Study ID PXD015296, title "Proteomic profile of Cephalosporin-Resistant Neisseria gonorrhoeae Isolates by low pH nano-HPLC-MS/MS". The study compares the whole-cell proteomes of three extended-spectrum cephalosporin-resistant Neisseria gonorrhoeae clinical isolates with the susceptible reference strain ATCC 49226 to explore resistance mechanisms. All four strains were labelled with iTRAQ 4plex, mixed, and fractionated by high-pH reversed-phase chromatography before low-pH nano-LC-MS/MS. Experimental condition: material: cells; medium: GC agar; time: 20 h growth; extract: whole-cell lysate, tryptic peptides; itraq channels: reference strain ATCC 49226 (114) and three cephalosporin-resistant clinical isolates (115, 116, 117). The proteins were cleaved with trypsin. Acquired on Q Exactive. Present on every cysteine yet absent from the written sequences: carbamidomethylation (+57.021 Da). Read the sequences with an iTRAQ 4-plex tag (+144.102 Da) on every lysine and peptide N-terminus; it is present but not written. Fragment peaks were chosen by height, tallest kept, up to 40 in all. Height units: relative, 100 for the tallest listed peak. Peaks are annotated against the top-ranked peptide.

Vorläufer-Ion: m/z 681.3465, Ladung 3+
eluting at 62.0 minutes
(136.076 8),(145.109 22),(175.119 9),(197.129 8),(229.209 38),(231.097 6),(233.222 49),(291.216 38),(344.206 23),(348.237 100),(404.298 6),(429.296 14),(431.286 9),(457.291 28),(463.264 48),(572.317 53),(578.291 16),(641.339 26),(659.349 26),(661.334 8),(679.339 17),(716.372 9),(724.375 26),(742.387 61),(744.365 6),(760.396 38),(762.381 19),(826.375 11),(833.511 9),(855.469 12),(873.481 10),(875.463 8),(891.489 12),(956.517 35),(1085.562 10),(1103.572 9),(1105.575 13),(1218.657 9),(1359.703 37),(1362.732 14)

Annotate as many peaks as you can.
348.237 is y_2 | 742.387 is b_7-H2O | 572.317 is b_5 | 463.264 is y_3 | 291.216 is y_1 | 760.396 is b_7 | 956.517 is b_9-H2O | 457.291 is b_4 | 641.339 is b_6-H2O | 659.349 is b_6 | 344.206 is b_3 | 145.109 is whole tag | 762.381 is y_6-CH4SO | 679.339 is y_5 | 578.291 is y_4 | 429.296 is a_4 | 855.469 is b_8-H2O | 826.375 is y_6 | 873.481 is b_8 | 1085.562 is b_10-H2O | 1103.572 is b_10 | 875.463 is y_7-CH4SO | 661.334 is y_5-H2O | 231.097 is internal TE

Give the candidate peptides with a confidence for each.
AAGIDSTITEIM(+15.99)TDN(+0.98)GK [firm]

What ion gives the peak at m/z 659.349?
Assignment for m/z 659.349: b_6, i.e. the first 6 residues (AAGIDS), charge 1+.

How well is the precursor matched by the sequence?
The calculated m/z equals 681.3449; accordingly, the error equals +2.3 ppm.

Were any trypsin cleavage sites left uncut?
None.

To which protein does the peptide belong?
Cell division protein FtsN (tpc, Q50991), residues 296 to 312 (not unique: other genes encoding it, 2).